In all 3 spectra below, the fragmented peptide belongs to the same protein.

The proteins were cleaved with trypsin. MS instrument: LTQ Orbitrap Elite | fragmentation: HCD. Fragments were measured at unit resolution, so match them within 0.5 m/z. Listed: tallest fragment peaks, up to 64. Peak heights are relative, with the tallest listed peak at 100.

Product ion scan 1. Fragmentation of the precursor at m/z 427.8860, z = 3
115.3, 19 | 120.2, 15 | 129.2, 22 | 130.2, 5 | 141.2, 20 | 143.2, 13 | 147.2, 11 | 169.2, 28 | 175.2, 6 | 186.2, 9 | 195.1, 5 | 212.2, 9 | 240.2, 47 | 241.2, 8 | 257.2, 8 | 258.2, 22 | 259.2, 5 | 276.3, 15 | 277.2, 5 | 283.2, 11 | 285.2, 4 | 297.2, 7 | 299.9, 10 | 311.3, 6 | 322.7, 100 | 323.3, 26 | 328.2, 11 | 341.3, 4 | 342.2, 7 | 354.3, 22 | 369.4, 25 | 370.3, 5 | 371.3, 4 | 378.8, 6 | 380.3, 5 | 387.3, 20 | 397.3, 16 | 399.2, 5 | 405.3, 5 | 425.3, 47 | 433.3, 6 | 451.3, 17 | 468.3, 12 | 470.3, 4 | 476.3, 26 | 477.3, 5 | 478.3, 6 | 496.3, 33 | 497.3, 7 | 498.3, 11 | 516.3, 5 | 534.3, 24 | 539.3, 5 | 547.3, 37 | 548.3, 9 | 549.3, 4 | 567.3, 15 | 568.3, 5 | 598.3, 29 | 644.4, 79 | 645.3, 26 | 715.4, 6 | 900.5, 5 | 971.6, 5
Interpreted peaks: 147.2 y1 +K, 276.3 y2 +E, 405.3 y3 +E, 476.3 y4 +A, 547.3 y5 +A, 644.4 y6 +P, 322.7 y6++, 715.4 y7 +A, 900.5 y10 +GGA, 971.6 y11 +A, 143.2 b2 +AA, 240.2 b3 +P, 311.3 b4 +A, 496.3 b7 +AGG, 567.3 b8 +A, 129.2 y1-H2O, 258.2 y2-H2O, 387.3 y3-H2O, 478.3 b7-H2O, 212.2 a3, 283.2 a4, 497.3 b7 isotope, 548.3 y5 isotope, 645.3 y6 isotope
Likeliest peptide: AAPAAGGAAPAAEEK [confident]

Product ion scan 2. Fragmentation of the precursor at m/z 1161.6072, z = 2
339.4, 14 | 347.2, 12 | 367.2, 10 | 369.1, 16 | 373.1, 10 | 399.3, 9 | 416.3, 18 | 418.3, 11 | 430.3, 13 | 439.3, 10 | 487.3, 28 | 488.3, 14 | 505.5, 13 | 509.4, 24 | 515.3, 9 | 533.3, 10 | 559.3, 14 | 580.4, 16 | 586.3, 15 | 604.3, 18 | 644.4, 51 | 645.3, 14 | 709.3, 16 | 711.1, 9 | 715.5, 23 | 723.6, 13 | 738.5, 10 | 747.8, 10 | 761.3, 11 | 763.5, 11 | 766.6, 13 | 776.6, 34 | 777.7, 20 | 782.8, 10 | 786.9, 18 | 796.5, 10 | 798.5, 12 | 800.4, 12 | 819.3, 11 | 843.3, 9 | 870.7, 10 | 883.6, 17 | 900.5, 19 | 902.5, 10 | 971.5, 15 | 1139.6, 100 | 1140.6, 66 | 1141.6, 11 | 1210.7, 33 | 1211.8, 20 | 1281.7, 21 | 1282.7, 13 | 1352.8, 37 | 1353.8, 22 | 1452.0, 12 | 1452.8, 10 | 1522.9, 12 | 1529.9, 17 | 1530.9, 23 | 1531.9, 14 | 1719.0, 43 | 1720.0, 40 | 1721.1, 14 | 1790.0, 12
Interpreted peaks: 644.4 y6, 715.5 y7 +A, 843.3 y9 +GA, 900.5 y10 +G, 971.5 y11 +A, 1139.6 y13 +PA, 1210.7 y14 +A, 1281.7 y15 +A, 1352.8 y16 +A, 1522.9 y18 +AV, 1719.0 y20 +PV, 1790.0 y21 +A, 533.3 b6, 604.3 b7 +A, 800.4 b9 +PV, 883.6 y10-NH3, 515.3 b6-H2O, 586.3 b7-H2O, 645.3 y6 isotope, 1140.6 y13 isotope, 1211.8 y14 isotope, 1282.7 y15 isotope, 1353.8 y16 isotope, 1720.0 y20 isotope
Likeliest peptide: FGVSAAAPVAVAAAPAAGGAAPAAEEK [confident]

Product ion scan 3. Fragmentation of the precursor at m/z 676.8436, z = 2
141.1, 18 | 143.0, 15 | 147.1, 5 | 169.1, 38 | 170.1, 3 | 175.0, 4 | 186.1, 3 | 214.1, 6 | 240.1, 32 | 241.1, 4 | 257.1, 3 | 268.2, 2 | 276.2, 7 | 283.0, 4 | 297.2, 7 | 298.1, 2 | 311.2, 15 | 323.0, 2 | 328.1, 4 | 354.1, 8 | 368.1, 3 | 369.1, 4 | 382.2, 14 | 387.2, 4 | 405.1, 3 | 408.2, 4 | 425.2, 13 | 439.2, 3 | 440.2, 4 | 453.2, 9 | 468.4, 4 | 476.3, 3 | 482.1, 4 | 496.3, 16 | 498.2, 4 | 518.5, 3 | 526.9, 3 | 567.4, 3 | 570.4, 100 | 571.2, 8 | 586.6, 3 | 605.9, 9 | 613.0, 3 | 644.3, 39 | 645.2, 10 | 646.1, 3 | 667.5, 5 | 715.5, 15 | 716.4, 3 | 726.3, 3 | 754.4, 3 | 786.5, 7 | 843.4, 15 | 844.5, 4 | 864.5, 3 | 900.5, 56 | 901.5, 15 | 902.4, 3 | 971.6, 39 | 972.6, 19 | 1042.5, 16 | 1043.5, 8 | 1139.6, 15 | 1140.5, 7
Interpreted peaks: 147.1 y1 +K, 276.2 y2 +E, 405.1 y3 +E, 476.3 y4 +A, 644.3 y6 +PA, 715.5 y7 +A, 786.5 y8 +A, 843.4 y9 +G, 900.5 y10 +G, 971.6 y11 +A, 1042.5 y12 +A, 1139.6 y13 +P, 570.4 y13++, 605.9 y14++ +A, 143.0 b2 +AA, 214.1 b3 +A, 311.2 b4 +P, 382.2 b5 +A, 453.2 b6 +A, 567.4 b8 +GG, 387.2 y3-H2O, 186.1 a3, 354.1 a5, 425.2 a6, 645.2 y6 isotope, 716.4 y7 isotope, 844.5 y9 isotope, 901.5 y10 isotope, 972.6 y11 isotope, 1043.5 y12 isotope, 1140.5 y13 isotope
Likeliest peptide: AAAPAAGGAAPAAEEK [confident]

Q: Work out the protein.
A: Large ribosomal subunit protein bL12 (rplL, B8I5N1, Ruminiclostridium cellulolyticum).

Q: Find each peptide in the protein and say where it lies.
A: FGVSAAAPVAVAAAPAAGGAAPAAEEK (32-58), AAAPAAGGAAPAAEEK (43-58), AAPAAGGAAPAAEEK (44-58).

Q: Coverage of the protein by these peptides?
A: 27 of its 127 residues (21%).